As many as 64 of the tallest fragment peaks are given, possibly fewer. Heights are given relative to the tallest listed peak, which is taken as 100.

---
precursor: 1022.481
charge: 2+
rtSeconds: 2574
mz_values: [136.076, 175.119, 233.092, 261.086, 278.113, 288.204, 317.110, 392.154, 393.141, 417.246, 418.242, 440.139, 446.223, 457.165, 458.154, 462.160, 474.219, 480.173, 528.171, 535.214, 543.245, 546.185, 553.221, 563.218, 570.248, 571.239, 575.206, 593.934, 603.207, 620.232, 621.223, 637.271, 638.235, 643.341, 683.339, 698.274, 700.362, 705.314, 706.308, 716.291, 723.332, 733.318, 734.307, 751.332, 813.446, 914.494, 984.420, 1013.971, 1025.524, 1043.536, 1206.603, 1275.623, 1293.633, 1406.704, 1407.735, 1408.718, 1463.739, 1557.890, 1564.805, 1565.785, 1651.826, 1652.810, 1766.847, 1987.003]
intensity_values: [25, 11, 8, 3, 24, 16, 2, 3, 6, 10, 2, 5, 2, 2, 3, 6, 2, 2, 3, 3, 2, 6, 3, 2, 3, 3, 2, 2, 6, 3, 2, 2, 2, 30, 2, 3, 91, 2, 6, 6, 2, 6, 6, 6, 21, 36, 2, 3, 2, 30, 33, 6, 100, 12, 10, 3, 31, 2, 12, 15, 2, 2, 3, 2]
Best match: YNN(deam)STGISYETLGPEELR
Assignment confidence: confident
Observed mass: 2042.947 Da
Ions assigned:
136.076 imm. Y
175.119 y1
261.086 b2-NH3
278.113 b2
288.204 y2
317.110 internal NN(deam)S
393.141 b3
417.246 y3
462.160 b4-H2O
480.173 b4
620.232 b6-H2O
643.341 y5
683.339 y6-NH3
700.362 y6
723.332 a7
733.318 b7-H2O
751.332 b7
813.446 y7
914.494 y8
1013.971 precursor-NH3^2+
1025.524 y9-H2O
1043.536 y9
1206.603 y10
1275.623 y11-H2O
1293.633 y11
1463.739 y13
1651.826 y15
1766.847 y16

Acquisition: Origin (species): Homo sapiens. Proteins were proteolysed with trypsin. MS/MS fragmentation: HCD.